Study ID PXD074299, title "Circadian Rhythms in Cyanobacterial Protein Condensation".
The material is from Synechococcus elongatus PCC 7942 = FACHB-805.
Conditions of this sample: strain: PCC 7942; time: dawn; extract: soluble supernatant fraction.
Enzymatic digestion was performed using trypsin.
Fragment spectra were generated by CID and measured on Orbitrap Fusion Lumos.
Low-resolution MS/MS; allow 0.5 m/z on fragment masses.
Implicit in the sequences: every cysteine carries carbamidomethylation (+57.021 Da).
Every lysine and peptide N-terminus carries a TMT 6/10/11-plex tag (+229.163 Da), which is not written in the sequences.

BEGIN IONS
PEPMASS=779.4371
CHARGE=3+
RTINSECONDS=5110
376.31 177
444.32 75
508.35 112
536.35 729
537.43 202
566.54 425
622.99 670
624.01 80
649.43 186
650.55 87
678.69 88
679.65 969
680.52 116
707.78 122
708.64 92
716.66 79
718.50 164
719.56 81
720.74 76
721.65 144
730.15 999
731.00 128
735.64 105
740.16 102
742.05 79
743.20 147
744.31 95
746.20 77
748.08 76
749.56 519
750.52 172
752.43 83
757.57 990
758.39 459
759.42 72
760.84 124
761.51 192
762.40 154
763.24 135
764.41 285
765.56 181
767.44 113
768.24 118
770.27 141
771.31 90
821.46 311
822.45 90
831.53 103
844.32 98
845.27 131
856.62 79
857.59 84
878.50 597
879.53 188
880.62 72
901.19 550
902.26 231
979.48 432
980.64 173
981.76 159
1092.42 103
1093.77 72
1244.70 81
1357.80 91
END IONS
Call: YVP(ox)IIADGGLITGGDICK
Match confidence: 0.60
Alternative assignments: anything else (0.40)
Fragment assignments:
- 730.15: b12 2+
- 679.65: b11 2+
- 536.35: y2
- 622.99: b10 2+
- 878.50: y6
- 901.19: b16 2+
- 749.56: b13-H2O 2+
- 979.48: y7
- 566.54: b9 2+
- 821.46: y5
- 764.41: y4
- 537.43: y2 13C
- 879.53: y6 13C
- 649.43: y3
- 765.56: y4 13C
- 376.31: y1
- 980.64: y7 13C
- 718.50: b4
- 831.53: b5
- 1357.80: b11
- 822.45: y5 13C
- 650.55: y3 13C
- 857.59: y15-H2O 2+
- 719.56: b4 13C
- 1244.70: b10